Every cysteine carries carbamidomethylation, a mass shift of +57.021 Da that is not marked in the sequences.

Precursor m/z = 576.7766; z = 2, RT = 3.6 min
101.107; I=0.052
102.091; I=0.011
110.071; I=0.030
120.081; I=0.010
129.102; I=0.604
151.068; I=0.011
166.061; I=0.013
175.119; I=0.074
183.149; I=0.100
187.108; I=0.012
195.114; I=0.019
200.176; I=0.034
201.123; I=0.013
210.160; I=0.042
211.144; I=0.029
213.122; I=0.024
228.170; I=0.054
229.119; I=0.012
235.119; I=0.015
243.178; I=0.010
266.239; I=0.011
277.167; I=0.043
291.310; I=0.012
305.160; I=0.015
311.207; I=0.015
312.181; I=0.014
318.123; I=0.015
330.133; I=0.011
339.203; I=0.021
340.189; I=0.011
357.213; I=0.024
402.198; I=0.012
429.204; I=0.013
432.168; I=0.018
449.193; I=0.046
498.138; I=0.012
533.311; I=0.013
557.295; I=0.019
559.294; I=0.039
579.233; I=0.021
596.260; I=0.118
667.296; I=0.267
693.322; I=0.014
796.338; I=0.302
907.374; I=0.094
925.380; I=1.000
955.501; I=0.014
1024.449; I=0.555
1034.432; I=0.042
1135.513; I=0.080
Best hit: KVEEAFNCR, secure
Modifications: only the fixed ones | Elemental formula: C48H77N15O16S | Intensity explained: 70% | Cleavages seen: 7 of 8 | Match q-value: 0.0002 | Order not fixed by the main ion series: N7-C8
Explained peaks: {"y(1)": 175.119, "y(3)": 449.193, "y(4)": 596.260, "y(5)": 667.296, "y(6)": 796.338, "y(7)": 925.380, "y(8)": 1024.449, "b(2)": 228.170, "b(3)": 357.213, "b(5)": 557.295, "y(2)-17": 318.123, "y(3)-17": 432.168, "y(4)-17": 579.233, "y(7)-18": 907.374, "b(2)-18": 210.160, "b(2)-17": 211.144, "b(3)-18": 339.203, "b(3)-17": 340.189, "b(4)-17^2": 235.119, "a(1)": 101.107, "a(2)": 200.176, "internal-VE-28": 201.123, "internal-VE": 229.119, "immonium F": 120.081}

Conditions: Protein digestion was performed with trypsin. The instrument in this experiment was Orbitrap Fusion Lumos.